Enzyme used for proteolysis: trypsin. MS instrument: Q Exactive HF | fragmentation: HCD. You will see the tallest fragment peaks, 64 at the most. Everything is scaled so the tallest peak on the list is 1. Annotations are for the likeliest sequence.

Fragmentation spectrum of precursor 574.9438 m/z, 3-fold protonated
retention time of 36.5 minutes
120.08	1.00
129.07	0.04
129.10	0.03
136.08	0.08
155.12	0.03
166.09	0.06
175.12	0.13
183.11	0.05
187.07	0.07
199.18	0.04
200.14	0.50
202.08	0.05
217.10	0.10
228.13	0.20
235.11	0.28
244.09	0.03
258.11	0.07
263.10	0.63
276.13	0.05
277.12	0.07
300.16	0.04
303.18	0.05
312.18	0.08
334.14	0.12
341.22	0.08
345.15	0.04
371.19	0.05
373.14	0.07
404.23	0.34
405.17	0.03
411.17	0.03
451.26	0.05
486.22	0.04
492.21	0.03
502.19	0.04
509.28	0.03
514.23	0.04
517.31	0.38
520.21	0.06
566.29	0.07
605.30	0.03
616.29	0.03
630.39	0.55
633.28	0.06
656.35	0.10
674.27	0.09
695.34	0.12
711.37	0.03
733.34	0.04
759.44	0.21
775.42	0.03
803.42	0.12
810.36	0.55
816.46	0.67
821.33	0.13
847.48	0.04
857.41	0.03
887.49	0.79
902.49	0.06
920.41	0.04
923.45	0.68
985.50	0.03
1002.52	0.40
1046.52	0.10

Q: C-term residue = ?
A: Arginine, i.e. R.

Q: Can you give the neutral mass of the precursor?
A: With 1.00728 as the proton mass, (m/z − 1.00728) × 3 = 1721.810 Da.

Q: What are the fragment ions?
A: 175.12 -> y1 +R, 312.18 -> y2 +H, 514.23 -> y4 +SD, 674.27 -> y5 +C[Carbamidomethyl], 821.33 -> y6 +F, 411.17 -> y6^2, 920.41 -> y7 +V, 509.28 -> b5, 656.35 -> b6 +F, 803.42 -> b7 +F, 902.49 -> b8 +V, 605.30 -> b10^2 +FC[Carbamidomethyl], 775.42 -> a7, 120.08 -> F immonium

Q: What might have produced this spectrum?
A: RPPSAFFVFC[Carbamidomethyl]SDHR
Certainty: high, 99%
Likely also present: FDAGELITQR (2+), giving 263.10 -> b2, 303.18 -> y2, 334.14 -> b3, 404.23 -> y3, 517.31 -> y4, 520.21 -> b5, 630.39 -> y5, 633.28 -> b6, 759.44 -> y6, 816.46 -> y7, 887.49 -> y8, 1002.52 -> y9